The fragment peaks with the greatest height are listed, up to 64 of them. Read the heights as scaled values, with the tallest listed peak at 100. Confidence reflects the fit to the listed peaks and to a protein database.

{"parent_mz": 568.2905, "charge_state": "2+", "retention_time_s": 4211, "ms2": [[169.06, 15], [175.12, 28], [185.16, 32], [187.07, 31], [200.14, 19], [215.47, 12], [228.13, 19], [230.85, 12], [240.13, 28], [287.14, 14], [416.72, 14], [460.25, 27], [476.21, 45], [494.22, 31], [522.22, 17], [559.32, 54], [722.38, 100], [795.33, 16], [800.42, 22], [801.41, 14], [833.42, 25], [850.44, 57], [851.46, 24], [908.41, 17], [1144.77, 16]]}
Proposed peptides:
1) EGVQYVD[Carbamidomethyl]LR (75%)
Precursor neutral mass: 1134.566 Da
Annotation:
- y5, 722.38
- y6, 850.44
- y4, 559.32
- b2, 187.07
- y1, 175.12
- y3, 460.25
- y6-NH3, 833.42
- VQ internal, 228.13
- VQ-CO internal, 200.14
- b2-H2O, 169.06
- y6-H2O++, 416.72

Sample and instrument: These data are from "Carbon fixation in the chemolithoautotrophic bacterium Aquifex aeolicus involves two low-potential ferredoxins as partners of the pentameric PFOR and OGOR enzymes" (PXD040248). Taxonomy: Aquifex aeolicus. Digestion protease: trypsin. How were the spectra acquired? On Q Exactive, using HCD.